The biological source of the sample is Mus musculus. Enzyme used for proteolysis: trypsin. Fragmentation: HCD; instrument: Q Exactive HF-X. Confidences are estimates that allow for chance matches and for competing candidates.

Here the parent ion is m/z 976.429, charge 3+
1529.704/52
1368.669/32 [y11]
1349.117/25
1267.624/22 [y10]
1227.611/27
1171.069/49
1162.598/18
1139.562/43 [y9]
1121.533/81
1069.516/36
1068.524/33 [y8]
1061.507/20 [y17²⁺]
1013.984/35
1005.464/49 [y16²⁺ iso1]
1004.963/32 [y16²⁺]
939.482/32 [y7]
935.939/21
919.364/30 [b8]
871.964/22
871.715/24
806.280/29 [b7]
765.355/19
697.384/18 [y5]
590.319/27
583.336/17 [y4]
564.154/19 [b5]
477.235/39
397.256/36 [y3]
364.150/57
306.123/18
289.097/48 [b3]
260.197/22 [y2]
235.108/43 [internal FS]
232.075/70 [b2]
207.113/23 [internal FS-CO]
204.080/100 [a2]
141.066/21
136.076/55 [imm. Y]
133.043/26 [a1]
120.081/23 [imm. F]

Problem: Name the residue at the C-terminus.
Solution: Lysine, symbol K.

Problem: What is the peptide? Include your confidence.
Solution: C(+57.02)AGC(+57.02)DELIFSNEYTQAENQNWHLK
Est. probability: 0.99

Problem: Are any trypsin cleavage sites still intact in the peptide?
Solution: No, none.